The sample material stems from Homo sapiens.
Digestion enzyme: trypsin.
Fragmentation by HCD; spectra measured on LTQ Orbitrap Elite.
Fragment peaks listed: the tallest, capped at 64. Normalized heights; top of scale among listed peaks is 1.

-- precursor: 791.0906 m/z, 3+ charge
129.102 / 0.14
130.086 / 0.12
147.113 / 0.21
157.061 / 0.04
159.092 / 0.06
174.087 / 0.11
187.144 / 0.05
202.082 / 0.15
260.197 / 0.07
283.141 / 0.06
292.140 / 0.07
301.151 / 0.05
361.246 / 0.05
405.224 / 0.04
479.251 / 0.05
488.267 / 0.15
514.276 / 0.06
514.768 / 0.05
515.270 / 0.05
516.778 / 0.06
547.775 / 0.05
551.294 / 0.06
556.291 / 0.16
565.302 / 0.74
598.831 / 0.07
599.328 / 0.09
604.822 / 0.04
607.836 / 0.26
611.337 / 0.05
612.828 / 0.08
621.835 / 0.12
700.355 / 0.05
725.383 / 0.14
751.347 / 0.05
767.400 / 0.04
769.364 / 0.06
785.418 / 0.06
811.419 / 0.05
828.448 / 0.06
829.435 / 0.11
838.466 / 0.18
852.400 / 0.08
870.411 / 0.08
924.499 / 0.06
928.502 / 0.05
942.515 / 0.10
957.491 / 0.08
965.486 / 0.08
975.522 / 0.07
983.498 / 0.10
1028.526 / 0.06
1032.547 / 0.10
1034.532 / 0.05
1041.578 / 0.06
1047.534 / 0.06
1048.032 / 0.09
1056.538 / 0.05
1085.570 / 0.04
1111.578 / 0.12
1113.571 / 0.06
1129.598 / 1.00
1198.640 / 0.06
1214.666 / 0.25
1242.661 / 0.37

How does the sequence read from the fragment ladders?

The precursor, m/z 791.0906 with charge state 3+, has neutral mass 2370.250 Da.

With water plus a proton (19.018) as the starting point, the y ladder from the C-terminus reads:
y1 147.113: +128.095 = K
y2 260.197: +113.084 = L/I
y3 361.246: +101.049 = T
y5 611.337: +250.091 = a gap consistent with S + Y
y6 725.383: +114.046 = N
y7 838.466: +113.083 = L/I
y8 975.522: +137.056 = H
y9 1032.547: +57.025 = G
y10 1129.598: +97.051 = P
The gap from the last y ion to the whole peptide (MH+) is 1241.66, which corresponds to a gap that this step does not resolve

The b series is read from the N-terminus and starts from a proton (1.007):
b2 202.082: +201.075 = a gap consistent with N + S
b3 301.151: +99.069 = V
b5 514.276: +213.125 = a gap consistent with G + R, or N + V
b6 700.355: +186.079 = W
b7 828.448: +128.093 = K
b8 957.491: +129.043 = E
b9 1028.526: +71.035 = A
b11 1242.661: +214.135 = a gap consistent with L/I + T

From these steps alone: [201.075 Da]V[213.125 Da]WKEA[214.135 Da]PGHLN[250.091 Da]TLK. Read L as L or I.

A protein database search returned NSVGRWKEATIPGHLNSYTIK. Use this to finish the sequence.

201.075 Da is NS, whose residues add up to 201.075.
213.125 Da is GR, whose residues add up to 213.123.
214.135 Da is TI, whose residues add up to 214.132.
250.091 Da is SY, whose residues add up to 250.095.
The peptide's calculated mass is 2370.244 Da.

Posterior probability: 99%
Fragment matches:
y1 147.113
y2 260.197
y3 361.246
y5 611.337
y6 725.383
y7 838.466
y8 975.522
y8(2+) 488.267
y9 1032.547
y9(2+) 516.778
y10 1129.598
y10(2+) 565.302
b2 202.082
b3 301.151
b5 514.276
b6 700.355
b7 828.448
b8 957.491
b8(2+) 479.251
b9 1028.526
b9(2+) 514.768
b11 1242.661
b11(2+) 621.835
b14(2+) 767.400
b19(2+) 1056.538
y1-H2O 129.102
y1-NH3 130.086
b3-H2O 283.141
b7-NH3 811.419
b10-H2O(2+) 556.291
b11-H2O(2+) 612.828
b19-H2O(2+) 1047.534
b19-NH3(2+) 1048.032
a2 174.087
a11 1214.666
precursor-NH3(3+) 785.418
internal-PGH 292.140
internal-IPGH 405.224
imm(W) 159.092
b9(2+) 13C 515.270